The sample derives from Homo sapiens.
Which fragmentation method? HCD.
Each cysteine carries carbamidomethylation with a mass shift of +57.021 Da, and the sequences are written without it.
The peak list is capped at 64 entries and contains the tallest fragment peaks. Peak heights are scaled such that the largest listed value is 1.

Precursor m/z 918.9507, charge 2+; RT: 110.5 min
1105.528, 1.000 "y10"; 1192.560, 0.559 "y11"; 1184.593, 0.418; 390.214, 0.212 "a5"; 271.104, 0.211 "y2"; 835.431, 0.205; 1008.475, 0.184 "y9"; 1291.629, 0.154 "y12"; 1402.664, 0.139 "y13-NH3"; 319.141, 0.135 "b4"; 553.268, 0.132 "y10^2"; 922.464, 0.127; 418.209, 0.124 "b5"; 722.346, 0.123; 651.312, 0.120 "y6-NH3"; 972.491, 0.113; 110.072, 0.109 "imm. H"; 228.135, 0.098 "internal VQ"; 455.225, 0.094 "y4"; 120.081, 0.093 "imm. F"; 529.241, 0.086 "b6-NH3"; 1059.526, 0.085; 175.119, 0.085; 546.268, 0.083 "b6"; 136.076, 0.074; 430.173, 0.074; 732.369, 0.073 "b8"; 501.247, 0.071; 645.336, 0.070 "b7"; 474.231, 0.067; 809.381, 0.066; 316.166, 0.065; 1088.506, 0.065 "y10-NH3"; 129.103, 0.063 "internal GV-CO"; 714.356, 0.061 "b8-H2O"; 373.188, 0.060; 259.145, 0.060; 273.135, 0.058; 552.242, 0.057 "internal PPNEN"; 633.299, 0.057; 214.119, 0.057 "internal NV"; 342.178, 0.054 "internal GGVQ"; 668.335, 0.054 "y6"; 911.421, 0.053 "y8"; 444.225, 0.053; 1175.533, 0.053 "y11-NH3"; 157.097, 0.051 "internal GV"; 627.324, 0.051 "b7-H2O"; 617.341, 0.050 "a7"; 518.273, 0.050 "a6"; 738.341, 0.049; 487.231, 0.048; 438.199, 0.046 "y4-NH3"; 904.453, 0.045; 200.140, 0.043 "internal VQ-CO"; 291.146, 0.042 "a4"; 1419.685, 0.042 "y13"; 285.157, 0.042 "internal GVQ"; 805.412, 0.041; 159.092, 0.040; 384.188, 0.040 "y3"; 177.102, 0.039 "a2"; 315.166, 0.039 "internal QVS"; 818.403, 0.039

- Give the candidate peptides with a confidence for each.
  * GFGGVQVSPPNENVAIHN(+0.98) | very strong, 99%

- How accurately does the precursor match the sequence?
  Against the calculated m/z of 918.9474, the error is +3.6 ppm.

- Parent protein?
  Alpha-amylase 1A (AMY1A, P0DUB6), residues 51 to 68 (shared; other genes: 3).

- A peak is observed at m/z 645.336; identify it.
  m/z 645.336 is due to b7, that is, the first 7 residues (GFGGVQV), charge 1+.

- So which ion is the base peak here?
  The ion y10 gives the peak at m/z 1105.528; it corresponds to the last 10 residues (PPNENVAIHN), charge 1+.